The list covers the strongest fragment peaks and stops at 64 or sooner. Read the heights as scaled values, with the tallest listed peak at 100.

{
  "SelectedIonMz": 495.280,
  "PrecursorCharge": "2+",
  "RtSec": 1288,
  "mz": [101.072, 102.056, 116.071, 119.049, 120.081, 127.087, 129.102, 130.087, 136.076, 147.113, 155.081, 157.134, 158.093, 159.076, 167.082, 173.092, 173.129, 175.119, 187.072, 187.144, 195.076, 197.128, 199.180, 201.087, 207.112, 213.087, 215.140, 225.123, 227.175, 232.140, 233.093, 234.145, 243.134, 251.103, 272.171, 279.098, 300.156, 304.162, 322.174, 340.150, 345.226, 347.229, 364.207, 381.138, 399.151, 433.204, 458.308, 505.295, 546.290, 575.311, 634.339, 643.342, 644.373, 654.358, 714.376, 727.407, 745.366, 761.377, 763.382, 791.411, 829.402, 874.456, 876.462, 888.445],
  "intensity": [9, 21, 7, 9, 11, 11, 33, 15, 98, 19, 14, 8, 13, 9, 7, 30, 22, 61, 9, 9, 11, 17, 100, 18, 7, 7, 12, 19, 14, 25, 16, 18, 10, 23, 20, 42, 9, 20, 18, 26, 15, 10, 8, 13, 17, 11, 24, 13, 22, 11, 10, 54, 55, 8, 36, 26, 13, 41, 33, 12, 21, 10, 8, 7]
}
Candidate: LIEEGTLSK (almost certain, 99%)
Bonds covered: 7 of 8; Source protein: 2-oxoglutarate dehydrogenase, mitochondrial (PTTT1_LOCUS17809, A0A8J9X2L8); Position in protein: 581-589; Protein's organism: Phaeodactylum tricornutum; Neutral mass: 988.545 Da; Stretches of unproven order: G5-T6
Labelled peaks:
147.113: y1
234.145: y2
347.229: y3
505.295: y5
634.339: y6
763.382: y7
876.462: y8
227.175: b2
129.102: y1-H2O
130.087: y1-NH3
745.366: y7-H2O
199.180: a2
102.056: imm E
Likely also present: AEM(ox)GELLGR, charge 2, m/z 496.25; its peaks: y1 175.119, b2 201.087, y2 232.140, y3 345.226, y4 458.308, y6 644.373, y7 791.411

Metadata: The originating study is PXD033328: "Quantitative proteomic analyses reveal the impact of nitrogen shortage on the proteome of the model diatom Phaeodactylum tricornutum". Sample species: Phaeodactylum tricornutum. Sample conditions: strain: Pt1 CCMP2561; material: cells; time: 7 days. Cleaved with trypsin. Data were collected with HCD fragmentation on Q Exactive HF.